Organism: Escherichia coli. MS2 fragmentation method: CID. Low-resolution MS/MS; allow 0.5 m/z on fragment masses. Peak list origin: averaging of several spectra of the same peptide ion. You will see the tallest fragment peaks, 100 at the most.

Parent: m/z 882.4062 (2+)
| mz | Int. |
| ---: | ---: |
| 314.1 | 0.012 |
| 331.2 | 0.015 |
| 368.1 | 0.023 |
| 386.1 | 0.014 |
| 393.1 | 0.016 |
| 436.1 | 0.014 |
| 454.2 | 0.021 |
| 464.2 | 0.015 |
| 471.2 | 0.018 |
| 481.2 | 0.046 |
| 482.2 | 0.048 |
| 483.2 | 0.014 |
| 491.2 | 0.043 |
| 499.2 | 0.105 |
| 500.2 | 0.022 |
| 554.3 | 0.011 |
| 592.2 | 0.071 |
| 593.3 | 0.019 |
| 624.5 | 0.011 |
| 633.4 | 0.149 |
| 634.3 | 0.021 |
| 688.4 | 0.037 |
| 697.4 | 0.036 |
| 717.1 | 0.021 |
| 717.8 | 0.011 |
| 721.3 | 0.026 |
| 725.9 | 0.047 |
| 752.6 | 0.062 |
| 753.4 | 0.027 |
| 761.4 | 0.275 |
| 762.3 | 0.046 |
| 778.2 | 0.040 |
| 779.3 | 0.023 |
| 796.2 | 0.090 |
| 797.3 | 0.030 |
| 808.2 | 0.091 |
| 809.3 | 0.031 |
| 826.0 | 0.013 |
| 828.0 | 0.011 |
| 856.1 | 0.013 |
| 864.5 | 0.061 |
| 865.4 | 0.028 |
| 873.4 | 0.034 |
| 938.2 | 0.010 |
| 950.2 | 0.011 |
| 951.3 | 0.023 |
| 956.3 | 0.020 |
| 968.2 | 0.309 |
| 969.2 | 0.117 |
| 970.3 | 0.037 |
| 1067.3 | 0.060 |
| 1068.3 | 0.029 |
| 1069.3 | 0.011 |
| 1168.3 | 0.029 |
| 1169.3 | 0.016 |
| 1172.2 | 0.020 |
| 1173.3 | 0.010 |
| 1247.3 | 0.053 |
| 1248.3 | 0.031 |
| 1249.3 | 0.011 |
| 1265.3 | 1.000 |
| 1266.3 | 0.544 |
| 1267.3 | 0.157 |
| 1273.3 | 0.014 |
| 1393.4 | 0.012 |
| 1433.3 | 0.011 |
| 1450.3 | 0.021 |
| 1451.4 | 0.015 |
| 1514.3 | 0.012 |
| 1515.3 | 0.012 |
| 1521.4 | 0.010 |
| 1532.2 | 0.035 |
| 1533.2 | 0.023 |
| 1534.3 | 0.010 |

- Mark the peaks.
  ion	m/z
b5-H2O	481.2
b5-NH3	482.2
b5-NH3 iso1	483.2
y4	491.2
b5	499.2
b5 iso1	500.2
y5	592.2
y5 iso1	593.3
y11++	633.4
y6	721.3
y13++	725.9
y14++	761.4
b8-H2O	778.2
b8	796.2
b8 iso1	797.3
y7	808.2
y7 iso1	809.3
p-H2O++	873.4
y8-NH3	951.3
b9	956.3
y8	968.2
y8 iso1	969.2
y9	1067.3
y9 iso1	1068.3
y10	1168.3
y10 iso1	1169.3
b11	1172.2
b11 iso1	1173.3
y11-H2O	1247.3
y11	1265.3
y11 iso1	1266.3
y13	1450.3
y13 iso1	1451.4

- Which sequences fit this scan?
  IEAGQPTVC[+57.0215]SETC[+57.0215]VGR
Assignment confidence: 99%
Lower-ranked matches: none

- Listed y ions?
  y4, y5, y6, y7, y8, y9, y10, y11, y13 and y14.

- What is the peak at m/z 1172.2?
  m/z 1172.2, ion b11, the first 11 residues (IEAGQPTVCSE), charge 1+.

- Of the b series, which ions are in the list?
  b5, b8, b9 and b11.